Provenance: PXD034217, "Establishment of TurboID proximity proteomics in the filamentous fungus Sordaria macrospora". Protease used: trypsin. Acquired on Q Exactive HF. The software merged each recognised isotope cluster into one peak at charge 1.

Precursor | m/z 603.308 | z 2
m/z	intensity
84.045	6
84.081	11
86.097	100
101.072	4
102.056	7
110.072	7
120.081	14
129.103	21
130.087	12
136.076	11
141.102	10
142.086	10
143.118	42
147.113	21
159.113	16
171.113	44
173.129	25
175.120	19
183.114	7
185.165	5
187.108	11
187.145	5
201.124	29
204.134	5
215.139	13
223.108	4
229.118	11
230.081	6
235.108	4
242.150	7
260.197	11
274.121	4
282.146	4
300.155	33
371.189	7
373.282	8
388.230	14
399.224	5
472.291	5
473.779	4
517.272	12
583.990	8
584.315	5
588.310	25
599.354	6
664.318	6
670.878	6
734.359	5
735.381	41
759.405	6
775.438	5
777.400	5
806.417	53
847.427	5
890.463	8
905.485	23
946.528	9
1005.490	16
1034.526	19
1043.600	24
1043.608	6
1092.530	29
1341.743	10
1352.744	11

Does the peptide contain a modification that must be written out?
Yes, list carbamidomethylation on C6.

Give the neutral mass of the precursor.
In daltons, 1204.601, from (m/z − 1.00728) × 2.

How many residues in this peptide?
It has 10 residues.

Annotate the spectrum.
  147.11 y1+
  260.20 y2+
  373.28 y3+
  775.44 y6+
  890.46 y7+
  1005.49 y8+
  1092.53 y9+
  201.12 b2+
  129.10 y1-H2O+
  130.09 y1-NH3+
  183.11 b2-H2O+
  173.13 a2+
  84.05 immonium E-H2O
  84.08 immonium K-NH3
  86.10 immonium L/I
  102.06 immonium E

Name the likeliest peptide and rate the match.
ISDDEC[Carbamidomethyl]ILIK [99%]

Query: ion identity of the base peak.
m/z 86.097 = immonium L/I; the immonium ion of leucine or isoleucine.

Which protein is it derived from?
T-complex protein 1 subunit alpha (SMACR_01159, A0A8S8ZE46), residues 356 to 365.

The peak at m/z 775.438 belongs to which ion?
m/z 775.438 is labelled y6+, which refers to the last 6 residues (ECILIK), charge 1+.